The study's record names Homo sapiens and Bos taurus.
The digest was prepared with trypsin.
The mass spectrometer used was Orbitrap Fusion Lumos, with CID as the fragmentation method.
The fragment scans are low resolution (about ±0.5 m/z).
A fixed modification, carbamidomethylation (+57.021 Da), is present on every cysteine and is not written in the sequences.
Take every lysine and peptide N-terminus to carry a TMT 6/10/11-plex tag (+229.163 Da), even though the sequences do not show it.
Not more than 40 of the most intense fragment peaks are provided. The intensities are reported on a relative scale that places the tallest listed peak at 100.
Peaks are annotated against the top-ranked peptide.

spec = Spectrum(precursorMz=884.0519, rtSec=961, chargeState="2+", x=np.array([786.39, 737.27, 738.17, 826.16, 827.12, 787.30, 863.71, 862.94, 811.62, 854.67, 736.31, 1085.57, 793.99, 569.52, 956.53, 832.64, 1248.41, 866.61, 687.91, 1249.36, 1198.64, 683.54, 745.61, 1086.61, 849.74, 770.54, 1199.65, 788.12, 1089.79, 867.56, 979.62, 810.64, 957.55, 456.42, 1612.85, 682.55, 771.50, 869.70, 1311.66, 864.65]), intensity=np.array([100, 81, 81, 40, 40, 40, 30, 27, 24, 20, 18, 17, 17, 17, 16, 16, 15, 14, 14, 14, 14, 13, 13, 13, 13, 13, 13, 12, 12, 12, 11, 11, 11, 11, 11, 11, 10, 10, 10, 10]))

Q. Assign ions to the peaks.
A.
ion	m/z
y6	683.54
y7 +S	770.54
y8 +V	869.70
y9 +S	956.53
y10 +E	1085.57
y11 +L	1198.64
y12 +L	1311.66
b2 +LL	456.42
b3 +L	569.52
b4 +L	682.55
b5 +E	811.62
b7-H2O	979.62
y9 isotope	957.55
y10 isotope	1086.61
y11 isotope	1199.65

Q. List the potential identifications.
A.
- LLLLESVSGLLQPR - very high

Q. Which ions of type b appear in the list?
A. b2, b3, b4 and b5.

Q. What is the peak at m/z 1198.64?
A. You are looking at y11 at m/z 1198.64, which corresponds to the last 11 residues (LESVSGLLQPR), charge 1+.